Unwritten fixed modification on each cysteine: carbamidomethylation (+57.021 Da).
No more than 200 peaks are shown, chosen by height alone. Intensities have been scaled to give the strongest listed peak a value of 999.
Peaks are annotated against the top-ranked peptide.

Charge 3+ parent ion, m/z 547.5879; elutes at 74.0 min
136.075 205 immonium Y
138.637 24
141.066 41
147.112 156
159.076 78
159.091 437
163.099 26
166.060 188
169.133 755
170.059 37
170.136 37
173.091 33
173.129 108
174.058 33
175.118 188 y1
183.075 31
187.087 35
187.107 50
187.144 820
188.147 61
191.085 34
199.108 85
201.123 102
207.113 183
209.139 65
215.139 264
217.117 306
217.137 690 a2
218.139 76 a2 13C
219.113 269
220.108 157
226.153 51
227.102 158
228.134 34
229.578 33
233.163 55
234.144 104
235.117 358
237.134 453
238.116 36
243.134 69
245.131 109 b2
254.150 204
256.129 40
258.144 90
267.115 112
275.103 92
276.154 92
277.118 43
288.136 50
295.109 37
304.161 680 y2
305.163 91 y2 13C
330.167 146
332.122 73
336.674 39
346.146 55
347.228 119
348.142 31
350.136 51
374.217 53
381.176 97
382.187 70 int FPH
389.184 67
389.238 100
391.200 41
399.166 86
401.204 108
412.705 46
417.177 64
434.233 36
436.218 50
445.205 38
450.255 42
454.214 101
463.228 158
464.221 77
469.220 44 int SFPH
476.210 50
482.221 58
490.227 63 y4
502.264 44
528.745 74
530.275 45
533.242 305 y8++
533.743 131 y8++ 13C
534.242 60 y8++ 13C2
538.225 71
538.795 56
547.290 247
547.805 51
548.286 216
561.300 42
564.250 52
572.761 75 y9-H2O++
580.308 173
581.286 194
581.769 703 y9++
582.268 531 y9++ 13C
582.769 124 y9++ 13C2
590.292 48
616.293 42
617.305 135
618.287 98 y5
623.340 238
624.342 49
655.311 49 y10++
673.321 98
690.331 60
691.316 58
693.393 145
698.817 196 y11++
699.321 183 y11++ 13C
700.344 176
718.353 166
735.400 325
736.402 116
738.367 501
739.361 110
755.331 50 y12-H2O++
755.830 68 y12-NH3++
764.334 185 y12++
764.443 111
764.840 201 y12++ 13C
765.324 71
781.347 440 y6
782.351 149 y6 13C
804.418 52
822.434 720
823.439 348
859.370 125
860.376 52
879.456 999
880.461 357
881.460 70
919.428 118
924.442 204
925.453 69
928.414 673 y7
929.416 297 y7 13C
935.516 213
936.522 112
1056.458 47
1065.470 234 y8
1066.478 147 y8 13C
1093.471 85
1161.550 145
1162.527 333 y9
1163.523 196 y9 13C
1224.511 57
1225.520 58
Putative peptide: IMSFPHFYQADER - 0.99
Chemical formula: C75H105N19O21S
Calculated monoisotopic mass: 1639.7453 Da
Precursor error: -2.1 ppm
Explained intensity: 33%
Bonds covered: 11 of 12
Protein: Lysosome membrane protein 2 (SCARB2, Q14108)
Protein positions: 336-348
Cleavage: one end was not made by the enzyme
Stretches of unproven order: A10-D11

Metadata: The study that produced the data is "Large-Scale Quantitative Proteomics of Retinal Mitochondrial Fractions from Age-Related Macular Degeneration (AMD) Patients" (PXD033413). Species: Homo sapiens. Recorded for this sample: material: retinal pigment epithelium, organelle-enriched fraction; clinical group: early AMD (Minnesota Grading System stage 2). The protein sample was treated with trypsin for digestion. The instrument in this experiment was Orbitrap Fusion Lumos.